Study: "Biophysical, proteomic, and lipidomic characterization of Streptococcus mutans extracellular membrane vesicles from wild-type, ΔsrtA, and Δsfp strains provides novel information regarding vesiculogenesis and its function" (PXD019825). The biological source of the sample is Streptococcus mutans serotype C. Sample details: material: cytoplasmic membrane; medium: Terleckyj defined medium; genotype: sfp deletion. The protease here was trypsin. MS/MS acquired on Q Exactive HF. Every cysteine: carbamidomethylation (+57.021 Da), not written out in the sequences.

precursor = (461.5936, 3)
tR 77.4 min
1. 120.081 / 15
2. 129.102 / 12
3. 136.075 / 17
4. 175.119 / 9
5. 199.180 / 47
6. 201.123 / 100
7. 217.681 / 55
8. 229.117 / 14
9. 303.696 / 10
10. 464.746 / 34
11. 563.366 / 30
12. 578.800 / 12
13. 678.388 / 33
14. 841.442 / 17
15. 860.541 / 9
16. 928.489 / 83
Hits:
1) LLDISYDKFIR | 99%
Calculated monoisotopic mass: 1381.7606 Da | Precursor error: -1.1 ppm | Bond coverage: 6 of 10 | Protein's organism: Streptococcus mutans | Precursor neutral mass: 1381.759 Da | Order taken from the database: D3-I4, K8-I10
Labelled peaks:
201.123,int(IS)
928.489,y7
199.180,a2
464.746,y7(2+)
678.388,y5
563.366,y4
136.075,immonium Y
841.442,y6
120.081,immonium F
229.117,int(LD)
578.800,y9(2+)
175.119,y1